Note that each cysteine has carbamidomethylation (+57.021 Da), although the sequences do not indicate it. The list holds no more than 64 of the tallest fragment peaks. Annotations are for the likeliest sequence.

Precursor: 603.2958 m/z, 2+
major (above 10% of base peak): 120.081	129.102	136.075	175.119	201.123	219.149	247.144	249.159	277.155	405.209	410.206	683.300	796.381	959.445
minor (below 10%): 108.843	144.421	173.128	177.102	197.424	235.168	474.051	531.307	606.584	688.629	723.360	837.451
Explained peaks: y1 +R (175.119); y3 +TE (405.209); y5 +YD (683.300); y6 +L (796.381); y7 +Y (959.445); b2 +FV (247.144); b3 +Y (410.206); a2 (219.149); internal-YL-CO (249.159); internal-YL (277.155); imm F (120.081); imm Y (136.075)
Proposed sequence: FVYLYDTER
How sure: almost certain, 99%
Mods: none | Calculated mass: 1204.5764 Da | Precursor mass error: +0.5 ppm | Share of listed intensity explained: 81% | Bond coverage: 5 of 8 | Precursor neutral mass: 1204.577 Da

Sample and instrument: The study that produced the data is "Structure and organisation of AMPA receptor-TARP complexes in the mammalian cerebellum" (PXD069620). Origin (species): Sus scrofa domesticus. Sample conditions: material: cerebellar synaptosome AMPA receptor complexes; treatment: GluA4 nanobody (Nb74) pull-down. Digest: trypsin. Acquired on Q Exactive Plus with HCD.